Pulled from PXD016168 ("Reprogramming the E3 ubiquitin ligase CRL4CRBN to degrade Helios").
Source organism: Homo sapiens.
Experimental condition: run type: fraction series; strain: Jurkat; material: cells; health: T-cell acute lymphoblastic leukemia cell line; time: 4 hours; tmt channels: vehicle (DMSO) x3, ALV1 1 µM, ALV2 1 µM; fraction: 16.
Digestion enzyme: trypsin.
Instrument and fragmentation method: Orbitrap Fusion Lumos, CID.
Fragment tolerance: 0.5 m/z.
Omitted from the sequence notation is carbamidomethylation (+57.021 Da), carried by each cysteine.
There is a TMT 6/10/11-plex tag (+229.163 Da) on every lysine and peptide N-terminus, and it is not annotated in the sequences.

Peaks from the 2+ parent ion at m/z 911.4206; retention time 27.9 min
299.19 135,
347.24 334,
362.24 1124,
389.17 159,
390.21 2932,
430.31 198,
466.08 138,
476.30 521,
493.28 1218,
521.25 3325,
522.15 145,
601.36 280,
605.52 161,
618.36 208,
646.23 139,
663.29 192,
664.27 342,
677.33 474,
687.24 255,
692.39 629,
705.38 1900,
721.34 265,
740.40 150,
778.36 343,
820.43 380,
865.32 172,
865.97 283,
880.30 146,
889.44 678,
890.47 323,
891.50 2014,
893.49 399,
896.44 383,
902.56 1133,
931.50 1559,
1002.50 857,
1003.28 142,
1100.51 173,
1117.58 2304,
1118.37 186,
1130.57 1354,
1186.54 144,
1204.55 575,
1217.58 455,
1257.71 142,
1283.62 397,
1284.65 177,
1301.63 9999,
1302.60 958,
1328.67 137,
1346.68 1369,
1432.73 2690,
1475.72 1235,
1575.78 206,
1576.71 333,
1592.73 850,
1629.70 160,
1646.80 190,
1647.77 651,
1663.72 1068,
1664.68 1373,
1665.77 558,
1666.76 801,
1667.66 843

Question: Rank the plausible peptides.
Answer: CMPSPEAQSEETAR
Reliability: 0.99

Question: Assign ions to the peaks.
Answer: 1301.63 y12, 521.25 b2, 390.21 b1, 1432.73 y13, 1117.58 y10, 891.50 y8, 705.38 b4, 931.50 b6, 1346.68 b10, 1130.57 b8, 1475.72 b11, 493.28 a2, 902.56 p-18^2+, 362.24 a1, 1302.60 y12 M+1, 1002.50 b7, 1647.77 b13, 692.39 y6, 1204.55 y11, 476.30 y4, 677.33 a4, 1217.58 b9, 1283.62 y12-18, 820.43 y7, 347.24 y3, 1576.71 b12, 601.36 b3-17, 687.24 b4-18, 618.36 b3, 522.15 b2 M+1, 1328.67 b10-18

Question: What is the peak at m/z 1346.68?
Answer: m/z 1346.68: b10, the first 10 residues (CMPSPEAQSE), charge 1+.

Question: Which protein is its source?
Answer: WW domain-containing oxidoreductase (WWOX, Q9NZC7), residues 382 to 395.

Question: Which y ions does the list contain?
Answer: y3, y4, y6, y7, y8, y10, y11, y12 and y13.